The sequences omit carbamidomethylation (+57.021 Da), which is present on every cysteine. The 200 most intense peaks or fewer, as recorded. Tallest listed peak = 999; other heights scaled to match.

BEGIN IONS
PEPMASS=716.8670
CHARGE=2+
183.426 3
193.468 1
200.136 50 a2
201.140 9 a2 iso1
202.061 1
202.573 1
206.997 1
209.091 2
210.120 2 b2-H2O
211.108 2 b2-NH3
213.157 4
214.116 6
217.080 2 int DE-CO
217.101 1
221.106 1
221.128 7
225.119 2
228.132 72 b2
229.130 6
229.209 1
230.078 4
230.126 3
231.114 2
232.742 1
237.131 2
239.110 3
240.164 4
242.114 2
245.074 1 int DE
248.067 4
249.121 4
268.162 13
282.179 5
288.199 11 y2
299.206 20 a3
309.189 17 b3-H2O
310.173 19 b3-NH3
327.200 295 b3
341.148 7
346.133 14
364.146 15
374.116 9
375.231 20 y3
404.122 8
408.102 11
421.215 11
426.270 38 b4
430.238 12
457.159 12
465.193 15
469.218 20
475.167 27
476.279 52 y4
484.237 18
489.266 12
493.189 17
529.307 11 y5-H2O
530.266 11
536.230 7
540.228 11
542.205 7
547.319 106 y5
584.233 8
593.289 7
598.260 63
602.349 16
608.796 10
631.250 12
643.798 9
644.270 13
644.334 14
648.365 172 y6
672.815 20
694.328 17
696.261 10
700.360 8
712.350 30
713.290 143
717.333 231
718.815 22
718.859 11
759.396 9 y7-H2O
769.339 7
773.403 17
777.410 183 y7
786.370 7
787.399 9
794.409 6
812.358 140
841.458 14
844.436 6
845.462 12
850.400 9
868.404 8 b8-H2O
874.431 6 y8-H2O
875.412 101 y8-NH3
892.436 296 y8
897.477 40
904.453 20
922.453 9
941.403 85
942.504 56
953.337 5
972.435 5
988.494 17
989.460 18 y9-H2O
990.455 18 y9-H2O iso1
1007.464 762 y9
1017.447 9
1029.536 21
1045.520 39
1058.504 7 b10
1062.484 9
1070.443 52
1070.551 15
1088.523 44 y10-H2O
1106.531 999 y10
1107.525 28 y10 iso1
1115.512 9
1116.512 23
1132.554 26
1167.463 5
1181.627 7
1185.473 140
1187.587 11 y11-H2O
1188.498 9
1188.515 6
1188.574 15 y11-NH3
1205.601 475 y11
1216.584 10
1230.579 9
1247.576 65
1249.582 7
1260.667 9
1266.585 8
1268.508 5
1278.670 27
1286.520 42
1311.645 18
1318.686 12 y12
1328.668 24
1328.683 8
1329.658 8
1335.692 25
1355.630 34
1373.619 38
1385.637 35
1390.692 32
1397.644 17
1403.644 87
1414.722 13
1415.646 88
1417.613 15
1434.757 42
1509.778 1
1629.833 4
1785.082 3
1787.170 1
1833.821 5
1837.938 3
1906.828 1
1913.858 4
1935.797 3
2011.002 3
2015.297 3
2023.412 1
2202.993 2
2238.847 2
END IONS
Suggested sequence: NLVVDDETATSLR - 99%
Mods: none
Elemental formula: C59H101N17O24
Mass error: -0.8 ppm
Intensity explained: 61%
Bonds covered: 11 of 12
Protein's organism: Mus musculus
Measured neutral mass: 1431.719 Da

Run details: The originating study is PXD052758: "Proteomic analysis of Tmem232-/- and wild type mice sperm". Sample source (organism): Mus musculus. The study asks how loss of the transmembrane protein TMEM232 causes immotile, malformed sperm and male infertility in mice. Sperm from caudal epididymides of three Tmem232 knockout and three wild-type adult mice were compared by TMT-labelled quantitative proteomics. Conditions of this sample: material: sperm from caudal epididymis; time: 8 weeks old; multiplexed genotypes: Tmem232 knockout and wild type. The peptides come from proteins digested with trypsin. Instrument used: timsTOF Pro. Fragment m/z values are singly charged equivalents where a charge could be assigned, and as recorded otherwise.